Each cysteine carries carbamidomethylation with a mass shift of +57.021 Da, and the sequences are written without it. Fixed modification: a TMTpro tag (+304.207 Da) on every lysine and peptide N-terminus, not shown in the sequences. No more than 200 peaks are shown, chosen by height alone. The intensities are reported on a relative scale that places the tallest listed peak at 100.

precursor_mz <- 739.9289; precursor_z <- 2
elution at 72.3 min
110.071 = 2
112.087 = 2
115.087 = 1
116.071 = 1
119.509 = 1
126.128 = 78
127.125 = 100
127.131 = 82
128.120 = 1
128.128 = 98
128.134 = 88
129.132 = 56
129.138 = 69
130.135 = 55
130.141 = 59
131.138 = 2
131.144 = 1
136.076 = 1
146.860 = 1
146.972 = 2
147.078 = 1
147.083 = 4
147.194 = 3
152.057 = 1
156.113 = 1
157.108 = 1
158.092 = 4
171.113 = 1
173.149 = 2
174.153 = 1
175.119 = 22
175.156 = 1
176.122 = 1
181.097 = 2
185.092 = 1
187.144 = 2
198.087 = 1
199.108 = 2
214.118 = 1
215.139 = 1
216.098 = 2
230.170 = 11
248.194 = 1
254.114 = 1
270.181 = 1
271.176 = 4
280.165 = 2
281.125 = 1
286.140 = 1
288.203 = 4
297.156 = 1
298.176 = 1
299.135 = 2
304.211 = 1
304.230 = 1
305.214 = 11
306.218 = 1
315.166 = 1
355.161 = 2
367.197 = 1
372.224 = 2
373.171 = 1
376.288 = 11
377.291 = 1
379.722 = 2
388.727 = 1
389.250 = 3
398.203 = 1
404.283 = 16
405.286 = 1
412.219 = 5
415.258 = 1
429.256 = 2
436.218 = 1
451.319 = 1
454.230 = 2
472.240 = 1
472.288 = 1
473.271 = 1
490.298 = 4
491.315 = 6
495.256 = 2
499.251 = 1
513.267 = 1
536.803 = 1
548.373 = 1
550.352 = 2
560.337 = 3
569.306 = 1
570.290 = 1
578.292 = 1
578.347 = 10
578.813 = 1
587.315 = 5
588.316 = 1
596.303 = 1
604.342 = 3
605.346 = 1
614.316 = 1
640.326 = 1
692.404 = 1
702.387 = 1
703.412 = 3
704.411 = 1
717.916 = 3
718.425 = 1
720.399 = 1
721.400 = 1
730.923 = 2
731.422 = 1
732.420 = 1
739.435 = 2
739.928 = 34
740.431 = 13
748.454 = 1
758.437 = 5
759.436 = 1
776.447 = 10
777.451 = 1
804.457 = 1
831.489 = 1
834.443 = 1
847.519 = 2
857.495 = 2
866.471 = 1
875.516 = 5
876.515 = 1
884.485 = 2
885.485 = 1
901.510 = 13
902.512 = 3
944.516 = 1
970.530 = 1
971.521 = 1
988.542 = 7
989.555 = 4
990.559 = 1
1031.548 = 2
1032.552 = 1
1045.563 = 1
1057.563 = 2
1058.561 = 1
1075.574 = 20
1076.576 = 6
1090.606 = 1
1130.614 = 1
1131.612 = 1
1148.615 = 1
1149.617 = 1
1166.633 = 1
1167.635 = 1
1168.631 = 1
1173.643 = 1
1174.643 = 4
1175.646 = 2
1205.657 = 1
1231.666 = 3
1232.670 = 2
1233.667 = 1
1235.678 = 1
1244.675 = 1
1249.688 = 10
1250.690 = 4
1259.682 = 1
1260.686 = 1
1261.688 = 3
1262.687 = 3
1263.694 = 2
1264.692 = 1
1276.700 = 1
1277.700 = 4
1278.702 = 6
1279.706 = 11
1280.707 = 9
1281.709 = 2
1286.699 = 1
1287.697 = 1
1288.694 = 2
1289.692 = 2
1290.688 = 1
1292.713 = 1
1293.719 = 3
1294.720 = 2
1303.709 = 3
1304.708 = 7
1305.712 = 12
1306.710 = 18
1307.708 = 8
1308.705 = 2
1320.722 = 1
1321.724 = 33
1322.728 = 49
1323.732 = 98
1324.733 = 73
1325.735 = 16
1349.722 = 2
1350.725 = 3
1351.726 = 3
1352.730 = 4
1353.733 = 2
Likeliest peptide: VSSPTVNTTLR [very high]
Monoisotopic mass: 1477.8425 Da | Error: +0.5 ppm | Share of listed intensity explained: 65% | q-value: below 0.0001 | Protein: Kinesin light chain 4 (KLC4, Q9NSK0) | Organism: Homo sapiens | Stretches of unproven order: none
Ion assignments:
tag reporter	127.125
tag reporter	128.128
tag reporter	128.134
tag reporter	127.131
tag reporter	126.128
tag reporter	129.138
tag reporter	130.141
tag reporter	129.132
tag reporter	130.135
prec++	739.928
y1	175.119
y10	1075.574
b1	404.283
prec++ 13C	740.431
y8	901.510
intact tag	305.214
a1	376.288
b3	578.347
b5	776.447
y9	988.542
y10 13C	1076.576
b2	491.315
b6	875.516
y5-NH3	587.315
b5-H2O	758.437
internal-PTVN	412.219
y2	288.203
y1-NH3	158.092
y4	490.298
y2-NH3	271.176
y6	703.412
y8 13C	902.512
y5	604.342
y3	389.250
b3-H2O	560.337
y8-NH3	884.485
imm R-NH3	112.087
a3	550.352
y3-NH3	372.224
internal-PTV-H2O	280.165
a6	847.519
y10-H2O	1057.563
tag reporter	131.138
prec-H2O++	730.923
internal-PTV	298.176
tag reporter	131.144
y7	804.457
b5 13C	777.451
y10-H2O 13C	1058.561
y1-H2O	157.108
y4-NH3	473.271
b8	1090.606
internal-PTVNT	513.267
b1 13C	405.286
b6 13C	876.515
a5	748.454
y5-NH3 13C	588.316
b9-H2O	1173.643
internal-PTVNTT	614.316
prec-H2O++ 13C	731.422
y9-NH3	971.521
y9-H2O	970.530
internal-SSPT	373.171
y6 13C	704.411
internal-TVN	315.166
internal-TVN-H2O	297.156
b5-H2O 13C	759.436
y1 13C	176.122
y8-NH3 13C	885.485
internal-SPT	286.140
intact tag 13C	306.218
a1 13C	377.291
y4-H2O	472.288
y5 13C	605.346

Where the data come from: Sample from Homo sapiens. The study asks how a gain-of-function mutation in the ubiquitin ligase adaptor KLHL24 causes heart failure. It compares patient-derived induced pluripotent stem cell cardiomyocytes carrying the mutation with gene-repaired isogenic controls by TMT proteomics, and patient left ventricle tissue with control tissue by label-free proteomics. Enzyme used for proteolysis: trypsin. The instrument in this experiment was Orbitrap Exploris 480; ions were fragmented by HCD.